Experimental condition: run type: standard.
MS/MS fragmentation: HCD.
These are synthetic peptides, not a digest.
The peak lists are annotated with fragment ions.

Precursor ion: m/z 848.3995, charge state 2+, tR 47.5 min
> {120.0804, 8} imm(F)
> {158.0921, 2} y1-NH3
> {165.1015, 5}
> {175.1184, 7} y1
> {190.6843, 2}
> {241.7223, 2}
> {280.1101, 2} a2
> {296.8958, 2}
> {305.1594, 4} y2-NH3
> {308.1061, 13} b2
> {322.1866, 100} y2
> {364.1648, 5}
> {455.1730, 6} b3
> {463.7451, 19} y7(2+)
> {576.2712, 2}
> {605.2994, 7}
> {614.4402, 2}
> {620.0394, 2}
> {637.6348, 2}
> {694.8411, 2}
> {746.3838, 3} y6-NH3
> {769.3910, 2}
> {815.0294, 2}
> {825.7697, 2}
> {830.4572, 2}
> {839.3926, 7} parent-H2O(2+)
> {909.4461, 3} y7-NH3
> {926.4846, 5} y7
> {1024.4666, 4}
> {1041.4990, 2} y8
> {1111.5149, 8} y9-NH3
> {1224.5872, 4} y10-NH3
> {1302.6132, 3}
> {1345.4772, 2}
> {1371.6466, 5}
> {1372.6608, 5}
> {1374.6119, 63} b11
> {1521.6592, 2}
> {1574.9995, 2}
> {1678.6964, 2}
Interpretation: FC[Carbamidomethyl]FLSDYGRLDFR (confidence 0.99)
Elemental formula: C78H110N20O21S | Matched intensity: 79%